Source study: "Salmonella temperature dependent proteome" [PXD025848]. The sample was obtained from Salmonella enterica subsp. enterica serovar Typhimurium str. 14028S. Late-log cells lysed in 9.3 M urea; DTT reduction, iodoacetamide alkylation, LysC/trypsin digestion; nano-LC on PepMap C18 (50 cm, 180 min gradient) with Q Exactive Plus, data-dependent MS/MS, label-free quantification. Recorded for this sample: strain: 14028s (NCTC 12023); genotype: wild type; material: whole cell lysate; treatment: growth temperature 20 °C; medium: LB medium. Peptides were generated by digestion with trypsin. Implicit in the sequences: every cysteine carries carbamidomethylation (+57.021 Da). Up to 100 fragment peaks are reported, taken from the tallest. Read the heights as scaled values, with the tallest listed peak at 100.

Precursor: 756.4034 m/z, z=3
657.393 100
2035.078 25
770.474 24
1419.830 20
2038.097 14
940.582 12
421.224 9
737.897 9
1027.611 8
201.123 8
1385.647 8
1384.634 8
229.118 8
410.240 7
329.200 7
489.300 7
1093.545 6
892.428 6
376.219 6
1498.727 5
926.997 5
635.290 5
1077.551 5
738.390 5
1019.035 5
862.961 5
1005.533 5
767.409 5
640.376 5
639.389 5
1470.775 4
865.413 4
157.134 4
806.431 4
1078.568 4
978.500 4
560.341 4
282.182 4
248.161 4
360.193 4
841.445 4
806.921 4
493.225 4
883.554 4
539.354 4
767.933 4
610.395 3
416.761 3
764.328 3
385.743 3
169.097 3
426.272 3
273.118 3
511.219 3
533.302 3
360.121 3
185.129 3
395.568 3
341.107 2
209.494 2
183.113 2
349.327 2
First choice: LDYTLKPM[+15.9949]DFSGIIPALQTK (very high, 99%)
Elemental formula: C104H167N23O31S | Calculated mass: 2266.1919 Da | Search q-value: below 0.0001
Identified fragments:
  248.161 y_2
  376.219 y_3
  489.300 y_4
  560.341 y_5
  657.393 y_6
  329.200 y_6^2
  770.474 y_7
  385.743 y_7^2
  883.554 y_8
  940.582 y_9
  1027.611 y_10
  767.409 y_14^2
  1077.551 y_19^2
  229.118 b_2
  493.225 b_4
  978.500 b_8
  1093.545 b_9
  1384.634 b_12
  639.389 y_6-H2O
  640.376 y_6-NH3
  201.123 a_2
  157.134 int. AL-CO
  169.097 int. PA
  185.129 int. AL
  282.182 int. IPA
  360.121 int. PM[+15.9949]D
  410.240 int. PALQ
  1385.647 b_12 M+1